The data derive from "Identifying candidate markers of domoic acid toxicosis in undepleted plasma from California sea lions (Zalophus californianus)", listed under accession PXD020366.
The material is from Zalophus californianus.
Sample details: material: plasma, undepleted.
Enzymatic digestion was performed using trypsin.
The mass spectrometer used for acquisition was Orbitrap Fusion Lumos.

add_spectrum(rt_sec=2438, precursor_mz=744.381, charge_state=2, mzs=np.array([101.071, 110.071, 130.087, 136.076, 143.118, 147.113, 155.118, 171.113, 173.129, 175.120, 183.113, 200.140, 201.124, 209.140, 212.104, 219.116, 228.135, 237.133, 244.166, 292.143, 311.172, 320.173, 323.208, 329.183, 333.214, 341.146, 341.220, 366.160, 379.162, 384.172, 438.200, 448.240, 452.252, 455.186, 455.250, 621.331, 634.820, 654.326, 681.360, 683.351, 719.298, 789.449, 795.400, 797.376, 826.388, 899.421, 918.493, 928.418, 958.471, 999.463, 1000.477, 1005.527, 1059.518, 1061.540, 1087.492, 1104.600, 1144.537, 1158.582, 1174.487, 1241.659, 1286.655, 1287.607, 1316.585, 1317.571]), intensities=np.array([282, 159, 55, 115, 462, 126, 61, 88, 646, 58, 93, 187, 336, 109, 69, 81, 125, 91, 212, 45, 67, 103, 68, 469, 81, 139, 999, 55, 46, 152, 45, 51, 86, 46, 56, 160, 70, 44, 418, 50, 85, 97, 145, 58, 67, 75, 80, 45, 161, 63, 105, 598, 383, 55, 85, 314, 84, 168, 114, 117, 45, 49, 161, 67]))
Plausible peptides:
* M[+15.9949]VHVSEALTETVR | good
Mods: oxidation on M1 | Calculated monoisotopic mass: 1486.7450 Da | Bonds covered: 6 of 12 | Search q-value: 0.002 | Protein match: Alpha-2-macroglobulin (LOC113922167, A0A6J2D0A8) | Position in protein: 723-735 | Measured neutral mass: 1486.747 Da
Peak assignments: Imm-H 110.071, y(1) 175.120, b(2)-64 183.113, a(2) 219.116, b(3)-64 320.173, b(3)-18 366.160, b(3) 384.172, y(11)^2 621.331, y(7) 789.449, y(8) 918.493, y(9) 1005.527, y(10) 1104.600, y(11) 1241.659
Probable co-eluting peptide: SIQVTYNPNEPPK (2+, m/z 743.88): y(1) 147.113, b(2) 201.124, y(2) 244.166, b(3) 329.183, y(3) 341.220, y(6) 681.360, y(7) 795.400, y(8) 958.471, y(9) 1059.518, y(10) 1158.582